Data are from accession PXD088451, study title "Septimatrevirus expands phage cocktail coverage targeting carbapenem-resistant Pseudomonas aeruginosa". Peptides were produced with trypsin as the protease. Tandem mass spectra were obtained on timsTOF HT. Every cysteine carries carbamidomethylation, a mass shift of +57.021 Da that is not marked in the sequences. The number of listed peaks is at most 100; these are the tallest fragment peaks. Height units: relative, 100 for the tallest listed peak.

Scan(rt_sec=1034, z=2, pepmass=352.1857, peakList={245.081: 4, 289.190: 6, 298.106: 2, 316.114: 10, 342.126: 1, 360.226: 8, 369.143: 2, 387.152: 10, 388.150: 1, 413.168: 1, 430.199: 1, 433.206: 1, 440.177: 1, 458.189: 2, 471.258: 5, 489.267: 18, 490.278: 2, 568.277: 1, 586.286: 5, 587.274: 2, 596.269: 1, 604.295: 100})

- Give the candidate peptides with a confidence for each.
  VDEAAAK
Est. probability: 99%

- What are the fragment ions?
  [(604.295, "y6+"), (489.267, "y5+"), (316.114, "DEA internal"), (387.152, "DEAA internal"), (360.226, "y4+"), (289.190, "y3+"), (471.258, "y5-H2O+"), (586.286, "y6-H2O+"), (587.274, "y6-NH3+"), (298.106, "DEA-H2O internal")]

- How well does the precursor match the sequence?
  Since the calculated m/z is 352.1847, the error works out to +2.9 ppm.

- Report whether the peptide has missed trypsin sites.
  No.

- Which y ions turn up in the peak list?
  y3, y4, y5 and y6.

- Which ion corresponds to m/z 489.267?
  Peak m/z 489.267 -> y5+: the last 5 residues (EAAAK), charge 1+.